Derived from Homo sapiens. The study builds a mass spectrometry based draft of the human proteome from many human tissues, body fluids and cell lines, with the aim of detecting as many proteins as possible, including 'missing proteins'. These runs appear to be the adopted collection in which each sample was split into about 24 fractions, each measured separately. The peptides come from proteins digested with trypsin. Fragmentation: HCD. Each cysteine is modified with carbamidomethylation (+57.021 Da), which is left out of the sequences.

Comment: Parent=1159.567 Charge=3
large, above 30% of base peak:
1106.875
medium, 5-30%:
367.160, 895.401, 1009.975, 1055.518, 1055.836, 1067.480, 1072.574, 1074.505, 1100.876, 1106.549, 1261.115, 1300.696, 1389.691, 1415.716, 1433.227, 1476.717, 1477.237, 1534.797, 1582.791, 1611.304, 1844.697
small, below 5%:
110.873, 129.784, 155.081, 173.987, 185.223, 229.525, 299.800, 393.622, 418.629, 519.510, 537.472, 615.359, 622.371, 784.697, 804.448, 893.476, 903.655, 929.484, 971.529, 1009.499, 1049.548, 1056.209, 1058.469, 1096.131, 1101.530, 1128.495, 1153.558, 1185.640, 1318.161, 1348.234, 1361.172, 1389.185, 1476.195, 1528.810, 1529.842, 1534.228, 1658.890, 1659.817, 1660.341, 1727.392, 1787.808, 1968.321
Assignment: GTPGPDSSGSLGSGEFTGVKELDDISQEIAQLQR as its M+1 isotope
P(correct): 90%
Elemental formula: C146H235N41O57 | Theoretical neutral mass: 3474.6751 Da | Source protein: Epidermal growth factor receptor substrate 15-like 1 (EPS15L1, Q9UBC2) | Location: 365-398 | Protein's organism: Homo sapiens
Fragment matches: y32+++ iso1 1106.88 | y32+++ 1106.55 | y26++ iso1 1389.69 | y9 1072.57 | y11 1300.70 | y12 1415.72 | precursor-NH3+++ 1153.56 | y5 615.36 | y13 1528.81 | y26++ 1389.19 | y15++ 893.48 | y17++ 971.53 | y10 1185.64